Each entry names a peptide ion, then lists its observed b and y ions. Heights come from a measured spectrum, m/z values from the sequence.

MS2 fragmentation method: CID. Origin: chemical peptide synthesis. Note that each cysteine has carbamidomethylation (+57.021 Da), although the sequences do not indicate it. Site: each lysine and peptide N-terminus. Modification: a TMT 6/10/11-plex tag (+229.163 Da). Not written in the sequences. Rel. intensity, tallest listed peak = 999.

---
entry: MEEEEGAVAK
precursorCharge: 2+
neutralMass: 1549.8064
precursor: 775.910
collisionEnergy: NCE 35
m_z: [361.2107, 376.2757, 447.3128, 490.2533, 531.2875, 546.3813, 617.4184, 619.2959, 674.4398, 748.3385, 803.4824, 877.3810, 932.5250, 934.4025, 1005.4396, 1061.5676, 1104.5081, 1175.5452, 1190.6102]
i: [220, 529, 709, 490, 20, 400, 180, 569, 999, 629, 470, 779, 480, 380, 799, 440, 679, 440, 340]
ann: ["b1", "y1", "y2", "b2", "y8²⁺", "y3", "y4", "b3", "y5", "b4", "y6", "b5", "y7", "b6", "b7", "y8", "b8", "b9", "y9"]

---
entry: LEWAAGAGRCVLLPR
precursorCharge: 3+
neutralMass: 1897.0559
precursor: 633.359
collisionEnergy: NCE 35
m_z: [272.1717, 343.2543, 385.2558, 457.2737, 472.2969, 485.7844, 498.3398, 521.3029, 549.8137, 571.3194, 585.3322, 597.4083, 620.8508, 651.3347, 658.3762, 700.8690, 713.8904, 729.4133, 757.4389, 778.4117, 800.4504, 813.9530, 857.4719, 862.4794, 928.5090, 985.5305]
i: [123, 112, 90, 22, 236, 22, 135, 11, 45, 180, 67, 157, 90, 135, 123, 393, 517, 213, 999, 359, 213, 741, 123, 236, 67, 34]
ann: ["y2", "b1", "y3", "y7²⁺", "b2", "y8²⁺", "y4", "y9²⁺", "y10²⁺", "b9²⁺", "y11²⁺", "y5", "y12²⁺", "b10²⁺", "b3", "b11²⁺", "y13²⁺", "b4", "y6", "y14²⁺", "b5", "b13²⁺", "b6", "b14²⁺", "b7", "b8"]

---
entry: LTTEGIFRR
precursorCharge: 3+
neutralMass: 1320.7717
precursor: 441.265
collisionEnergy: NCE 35
m_z: [175.1190, 324.7007, 343.2543, 389.2219, 478.2885, 490.2696, 545.3496, 574.3373, 674.3922, 731.4137]
i: [318, 999, 91, 91, 91, 91, 182, 681, 272, 136]
ann: ["y1", "y5²⁺", "b1", "y6²⁺", "y3", "y8²⁺", "b3", "b8²⁺", "b4", "b5"]

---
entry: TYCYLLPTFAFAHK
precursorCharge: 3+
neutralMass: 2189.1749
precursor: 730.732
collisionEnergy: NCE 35
m_z: [376.2757, 513.3347, 574.3267, 584.3718, 802.4773, 817.3752, 907.9605, 930.4592, 1043.5433, 1147.6461]
i: [428, 714, 428, 428, 143, 285, 143, 428, 999, 285]
ann: ["y1", "y2", "y8²⁺", "y3", "y5", "b4", "b13²⁺", "b5", "b6", "y8"]

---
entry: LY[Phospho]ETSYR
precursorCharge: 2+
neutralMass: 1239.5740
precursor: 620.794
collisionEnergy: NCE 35
m_z: [175.1190, 338.1823, 343.2543, 425.2143, 526.2620, 586.2839, 655.3046, 715.3265, 816.3742, 898.3342, 903.4062, 1066.4696]
i: [60, 460, 210, 310, 969, 190, 80, 999, 260, 310, 120, 320]
ann: ["y1", "y2", "b1", "y3", "y4", "b2", "y5", "b3", "b4", "y6", "b5", "b6"]

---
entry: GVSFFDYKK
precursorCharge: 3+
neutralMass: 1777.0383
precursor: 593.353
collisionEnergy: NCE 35
m_z: [287.1917, 367.2704, 376.2757, 386.2601, 448.8021, 473.2921, 506.3156, 579.8498, 620.3605, 653.3840, 696.9000, 701.8922, 733.5336, 746.4342, 767.4290, 882.4559]
i: [20, 10, 40, 30, 999, 10, 30, 20, 10, 20, 40, 40, 10, 20, 10, 300]
ann: ["b1", "y2²⁺", "y1", "b2", "y3²⁺", "b3", "y4²⁺", "y5²⁺", "b4", "y6²⁺", "y7²⁺", "b8²⁺", "y2", "y8²⁺", "b5", "b6"]

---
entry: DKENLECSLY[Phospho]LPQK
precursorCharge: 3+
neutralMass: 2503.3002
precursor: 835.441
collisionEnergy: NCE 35
m_z: [301.1972, 345.1971, 357.7392, 376.2757, 416.2525, 473.2739, 504.3343, 529.8160, 594.3373, 601.3871, 659.3274, 674.3526, 702.4550, 714.4711, 717.8686, 774.4106, 780.3907, 895.9255, 901.9335, 945.5406, 952.4675, 957.5008, 1000.9938, 1058.6246, 1065.0232, 1070.5848, 1080.5625, 1157.6169, 1187.6672, 1317.6476, 1347.6979, 1434.7299, 1446.6902, 1559.7742]
i: [50, 110, 20, 310, 30, 120, 50, 100, 360, 999, 30, 280, 30, 300, 210, 380, 50, 899, 10, 50, 799, 190, 30, 50, 30, 60, 150, 90, 90, 30, 20, 10, 20, 20]
ann: ["y3²⁺", "b1", "y4²⁺", "y1", "b3²⁺", "b4²⁺", "y2", "b5²⁺", "b6²⁺", "y3", "y8²⁺", "b7²⁺", "b2", "y4", "b8²⁺", "b9²⁺", "y10²⁺", "b10²⁺", "y12²⁺", "b4", "b11²⁺", "y5", "b12²⁺", "b5", "b13²⁺", "y6", "y13²⁺", "y7", "b6", "y8", "b7", "b8", "y9", "y10"]

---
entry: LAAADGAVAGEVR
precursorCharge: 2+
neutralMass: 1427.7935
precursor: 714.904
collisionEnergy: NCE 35
m_z: [274.1874, 315.6821, 343.2543, 414.2914, 460.2514, 485.3285, 531.2885, 556.3656, 630.3569, 671.3926, 701.3940, 728.4140, 758.4155, 799.4511, 873.4424, 898.5195, 944.4796, 969.5566, 1015.5167, 1026.5781, 1086.5538, 1155.6207, 1254.6891]
i: [230, 80, 200, 190, 30, 210, 60, 120, 40, 939, 20, 50, 999, 170, 130, 170, 170, 110, 210, 40, 380, 330, 70]
ann: ["y2", "y6²⁺", "b1", "b2", "y4", "b3", "y5", "b4", "y6", "b5", "y7", "b6", "y8", "b7", "y9", "b8", "y10", "b9", "y11", "b10", "y12", "b11", "b12"]